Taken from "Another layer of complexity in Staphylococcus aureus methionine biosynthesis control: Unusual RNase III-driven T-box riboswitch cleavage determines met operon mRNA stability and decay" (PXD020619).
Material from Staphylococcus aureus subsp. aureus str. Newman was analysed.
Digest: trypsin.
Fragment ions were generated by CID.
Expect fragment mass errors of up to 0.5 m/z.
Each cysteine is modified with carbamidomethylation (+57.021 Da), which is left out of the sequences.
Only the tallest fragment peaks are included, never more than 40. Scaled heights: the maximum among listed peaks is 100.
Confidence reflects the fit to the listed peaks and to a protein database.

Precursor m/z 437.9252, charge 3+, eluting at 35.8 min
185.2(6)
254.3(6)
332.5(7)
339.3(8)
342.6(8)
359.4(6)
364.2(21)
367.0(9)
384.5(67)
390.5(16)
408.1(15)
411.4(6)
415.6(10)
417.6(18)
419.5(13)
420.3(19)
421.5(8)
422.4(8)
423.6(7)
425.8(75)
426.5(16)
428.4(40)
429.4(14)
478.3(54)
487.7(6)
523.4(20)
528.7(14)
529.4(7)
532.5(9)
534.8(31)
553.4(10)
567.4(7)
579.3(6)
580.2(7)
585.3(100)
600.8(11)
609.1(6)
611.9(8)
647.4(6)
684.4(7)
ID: AATIIDAEHVK(+8)K(+8)
Confidence: 99%
Competing matches: nothing close
PTMs: a heavy SILAC label on K11 and a heavy SILAC label on K12
Formula: C45[13C]12H98N12[15N]4O18
Calculated mass: 1310.7529 Da
Matched intensity: 36%
Cleavages seen: 4 of 11
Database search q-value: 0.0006
Protein: Methionine--tRNA ligase (metG, P67578)
Position in protein: 565-576
Measured neutral mass: 1310.754 Da
Residues whose order the peaks leave open: A1-T3, I5-D6, A7-K11
Ions assigned: y6++ = 364.2 | y8++ = 478.3 | y9++ = 534.8 | b11++ = 579.3 | y11-H2O++ = 611.9 | b4-H2O = 339.3 | b6-H2O = 567.4 | y3 or y10+++ = 390.5 | b6 or y10++ = 585.3